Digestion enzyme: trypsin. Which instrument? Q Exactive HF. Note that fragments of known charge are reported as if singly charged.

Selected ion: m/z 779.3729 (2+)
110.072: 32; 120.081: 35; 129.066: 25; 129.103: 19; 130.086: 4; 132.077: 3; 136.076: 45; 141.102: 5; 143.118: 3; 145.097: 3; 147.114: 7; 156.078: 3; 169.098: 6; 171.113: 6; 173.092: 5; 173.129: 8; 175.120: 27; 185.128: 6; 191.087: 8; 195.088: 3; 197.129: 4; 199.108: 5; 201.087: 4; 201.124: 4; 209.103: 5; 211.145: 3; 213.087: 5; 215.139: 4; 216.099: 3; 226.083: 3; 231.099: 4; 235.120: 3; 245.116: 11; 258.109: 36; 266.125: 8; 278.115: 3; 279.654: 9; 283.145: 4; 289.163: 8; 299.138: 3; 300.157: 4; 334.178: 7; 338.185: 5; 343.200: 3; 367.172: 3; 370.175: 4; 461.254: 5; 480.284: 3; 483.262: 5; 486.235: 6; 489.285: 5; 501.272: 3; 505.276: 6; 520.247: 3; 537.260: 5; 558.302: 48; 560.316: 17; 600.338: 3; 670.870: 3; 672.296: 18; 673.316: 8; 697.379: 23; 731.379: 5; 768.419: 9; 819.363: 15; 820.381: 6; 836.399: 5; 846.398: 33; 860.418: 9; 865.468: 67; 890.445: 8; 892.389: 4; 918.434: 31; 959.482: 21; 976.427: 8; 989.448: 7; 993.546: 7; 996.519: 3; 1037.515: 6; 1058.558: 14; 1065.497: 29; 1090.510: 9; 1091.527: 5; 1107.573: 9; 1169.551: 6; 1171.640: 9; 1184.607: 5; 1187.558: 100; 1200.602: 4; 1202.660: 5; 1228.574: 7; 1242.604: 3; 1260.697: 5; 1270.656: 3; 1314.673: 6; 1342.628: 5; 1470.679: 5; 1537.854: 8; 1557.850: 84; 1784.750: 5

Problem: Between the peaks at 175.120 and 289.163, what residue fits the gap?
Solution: The peaks are 114.043 apart, matching asparagine (N) with residue mass 114.043.

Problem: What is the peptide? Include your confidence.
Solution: GAELPTEEEIAENR
ID confidence: 99%

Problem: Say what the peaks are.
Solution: 129.066 = b2+, 175.120 = y1+, 258.109 = b3+, 289.163 = y2+, 860.418 = y7+, 1090.510 = y9+, 1169.551 = y10-H2O+, 1187.558 = y10+

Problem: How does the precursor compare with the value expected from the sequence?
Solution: Computed m/z 779.3732, giving -0.4 ppm error.